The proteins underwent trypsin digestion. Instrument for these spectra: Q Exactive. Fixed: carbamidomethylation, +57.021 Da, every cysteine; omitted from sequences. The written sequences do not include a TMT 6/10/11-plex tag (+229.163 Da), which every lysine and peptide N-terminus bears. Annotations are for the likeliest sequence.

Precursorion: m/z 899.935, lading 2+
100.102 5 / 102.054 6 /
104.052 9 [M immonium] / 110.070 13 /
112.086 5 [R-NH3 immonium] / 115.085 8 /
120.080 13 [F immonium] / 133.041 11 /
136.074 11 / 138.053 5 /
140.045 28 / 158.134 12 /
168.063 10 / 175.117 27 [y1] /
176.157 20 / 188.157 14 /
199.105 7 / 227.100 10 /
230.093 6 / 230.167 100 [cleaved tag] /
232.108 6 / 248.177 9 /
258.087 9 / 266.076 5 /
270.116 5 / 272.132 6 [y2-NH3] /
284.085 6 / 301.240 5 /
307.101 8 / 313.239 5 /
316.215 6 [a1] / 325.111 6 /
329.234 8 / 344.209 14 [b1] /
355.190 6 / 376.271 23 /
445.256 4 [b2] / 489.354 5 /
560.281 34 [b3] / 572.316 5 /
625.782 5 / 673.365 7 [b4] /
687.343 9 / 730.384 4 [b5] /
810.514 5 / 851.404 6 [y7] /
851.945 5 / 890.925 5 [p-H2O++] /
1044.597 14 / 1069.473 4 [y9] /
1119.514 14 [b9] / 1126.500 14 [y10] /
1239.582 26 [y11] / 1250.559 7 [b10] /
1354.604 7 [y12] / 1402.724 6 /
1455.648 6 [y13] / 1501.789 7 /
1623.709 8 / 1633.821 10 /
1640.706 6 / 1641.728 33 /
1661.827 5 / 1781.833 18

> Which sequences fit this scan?
NTDIGSMGNMLFNR
Est. probability: 99%
Close rivals: nothing close

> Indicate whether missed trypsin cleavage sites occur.
None present.